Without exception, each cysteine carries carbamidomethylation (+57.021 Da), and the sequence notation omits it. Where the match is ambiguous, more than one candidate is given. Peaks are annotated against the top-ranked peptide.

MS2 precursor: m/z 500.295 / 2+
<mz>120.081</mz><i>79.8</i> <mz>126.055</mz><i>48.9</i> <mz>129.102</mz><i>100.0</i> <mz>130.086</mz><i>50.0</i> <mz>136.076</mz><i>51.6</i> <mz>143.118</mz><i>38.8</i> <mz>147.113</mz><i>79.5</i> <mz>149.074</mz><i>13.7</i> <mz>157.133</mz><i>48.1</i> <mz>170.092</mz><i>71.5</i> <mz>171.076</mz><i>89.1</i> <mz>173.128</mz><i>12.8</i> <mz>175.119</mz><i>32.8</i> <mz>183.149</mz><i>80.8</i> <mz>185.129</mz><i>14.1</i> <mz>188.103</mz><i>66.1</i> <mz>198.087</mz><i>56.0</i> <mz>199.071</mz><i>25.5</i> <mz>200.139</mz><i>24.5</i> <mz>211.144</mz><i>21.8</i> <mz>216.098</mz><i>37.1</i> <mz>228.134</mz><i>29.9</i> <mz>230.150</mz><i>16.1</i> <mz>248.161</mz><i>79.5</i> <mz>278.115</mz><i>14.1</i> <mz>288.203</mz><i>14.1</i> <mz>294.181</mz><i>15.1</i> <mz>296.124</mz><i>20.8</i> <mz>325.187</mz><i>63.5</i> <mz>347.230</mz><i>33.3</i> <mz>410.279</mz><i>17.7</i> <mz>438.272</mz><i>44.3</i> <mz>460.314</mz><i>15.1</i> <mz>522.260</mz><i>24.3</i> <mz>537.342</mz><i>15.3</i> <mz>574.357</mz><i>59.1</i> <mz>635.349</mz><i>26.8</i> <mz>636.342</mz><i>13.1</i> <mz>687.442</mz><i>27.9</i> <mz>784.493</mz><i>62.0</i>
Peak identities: y1 +K (147.113), y2 +T (248.161), y3 +V (347.230), y4 +I (460.314), y5 +N (574.357), y6 +I (687.442), y7 +P (784.493), b2 +QS (216.098), y1-H2O (129.102), y1-NH3 (130.086), y2-H2O (230.150), b2-H2O (198.087), b2-NH3 (199.071), b3-NH3 (296.124), b6-H2O (635.349), b6-NH3 (636.342), a2 (188.103), internal PI-CO (183.149), internal IN-CO (200.139), internal PI (211.144), internal IN (228.134), internal PIN (325.187), internal PINI (438.272), internal PINIV (537.342)
Leading candidate: QSPINIVTK
Confidence: 99%
Also possible: none in contention
Elemental formula: C44H78N12O14
Theoretical neutral mass: 998.5760 Da
From protein: Carbonic anhydrase 4 (CA4, A0A8V1AKN8)
Protein positions: 64-72
Protein's organism: Gallus gallus

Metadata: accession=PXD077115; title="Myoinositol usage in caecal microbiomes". The sample was sourced from Gallus gallus. The study asks how gut bacteria of laying hens use myo-inositol, using anaerobic enrichment cultures from ileal and caecal digesta of three hens grown in minimal medium without myo-inositol, with unlabelled myo-inositol or with 13C-labelled myo-inositol. Cultures were sampled over a 36 h time course for metaproteomics with protein stable-isotope probing and 13C-NMR metabolomics. Recorded for this sample: material: enrichment culture cell pellet from caecal digesta; treatment: 13C-labelled myo-inositol, 1 mM; dose: 1 mM; time: 8 hour incubation; medium: anaerobic minimal medium, 39 °C. Protein digestion was performed with trypsin. MS2 spectra: HCD, acquired on Q Exactive HF.